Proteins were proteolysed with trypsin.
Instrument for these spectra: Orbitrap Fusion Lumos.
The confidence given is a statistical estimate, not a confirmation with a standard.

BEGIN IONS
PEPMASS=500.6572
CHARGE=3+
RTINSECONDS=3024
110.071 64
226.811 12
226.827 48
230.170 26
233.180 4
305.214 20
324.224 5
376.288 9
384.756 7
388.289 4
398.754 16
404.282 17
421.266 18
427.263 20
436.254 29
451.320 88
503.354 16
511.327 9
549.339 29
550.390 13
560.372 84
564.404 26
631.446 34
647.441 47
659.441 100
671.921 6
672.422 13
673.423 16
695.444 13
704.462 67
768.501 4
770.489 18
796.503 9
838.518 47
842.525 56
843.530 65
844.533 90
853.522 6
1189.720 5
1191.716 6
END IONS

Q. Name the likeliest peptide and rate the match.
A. [TMTpro]-VVGVHGPVK[TMTpro] - 99%

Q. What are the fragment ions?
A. 451.320 [y1 +K[TMTpro]], 550.390 [y2 +V], 647.441 [y3 +P], 324.224 [y3²⁺], 704.462 [y4 +G], 421.266 [y5²⁺ +H], 404.282 [b1 +[TMTpro]-V], 503.354 [b2 +V], 560.372 [b3 +G], 659.441 [b4 +V], 796.503 [b5 +H], 398.754 [b5²⁺], 853.522 [b6 +G], 427.263 [b6²⁺], 376.288 [a1], 631.446 [a4], 768.501 [a5], 110.071 [Imm-H], 305.214 [tag ion]

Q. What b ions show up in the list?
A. b1, b2, b3, b4, b5 and b6.

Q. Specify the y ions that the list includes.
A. y1, y2, y3, y4 and y5.

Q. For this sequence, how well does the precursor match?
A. The error is +1.1 ppm, given a calculated m/z of 500.6566.

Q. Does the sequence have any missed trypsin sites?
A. No, none.